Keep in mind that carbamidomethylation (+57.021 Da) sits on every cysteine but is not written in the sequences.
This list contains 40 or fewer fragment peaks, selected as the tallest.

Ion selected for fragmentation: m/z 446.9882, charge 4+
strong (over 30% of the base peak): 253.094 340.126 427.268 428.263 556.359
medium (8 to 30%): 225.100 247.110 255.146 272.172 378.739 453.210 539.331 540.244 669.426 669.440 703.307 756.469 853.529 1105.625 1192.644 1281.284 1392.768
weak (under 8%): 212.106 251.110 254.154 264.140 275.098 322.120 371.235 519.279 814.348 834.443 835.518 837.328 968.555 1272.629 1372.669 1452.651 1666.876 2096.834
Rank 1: TQYSLSHDPSLKGVPR
Confidence: very strong, 99%
Mods: none
Formula: C78H125N23O25
Theoretical neutral mass: 1783.9217 Da
Explained intensity: 79%
Species: Saccharomyces cerevisiae
Measured neutral mass: 1783.924 Da
Stretches of unproven order: T1-Q2, S4-L5, P15-R16
Peak labels: {"212.106": "b_2-H2O+", "225.100": "internal SH", "253.094": "internal HD", "255.146": "y_2-NH3+", "272.172": "y_2+", "340.126": "internal SHD", "371.235": "y_3+", "378.739": "y_7++", "427.268": "y_8++", "428.263": "y_4+", "453.210": "internal LSHD", "519.279": "y_14+++", "539.331": "y_5-NH3+", "556.359": "y_5+", "669.440": "y_6+", "756.469": "y_7+", "835.518": "y_8-H2O+", "853.529": "y_8+", "968.555": "y_9+", "1105.625": "y_10+", "1192.644": "y_11+", "1392.768": "y_13+", "1666.876": "y_15-NH3+"}

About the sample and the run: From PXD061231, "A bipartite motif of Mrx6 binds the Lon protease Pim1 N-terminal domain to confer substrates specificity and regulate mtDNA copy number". Origin (species): Saccharomyces cerevisiae. Protein digestion was performed with trypsin. Instrument = impact II. Where isotope peaks gave a fragment's charge, it was converted to its singly charged m/z.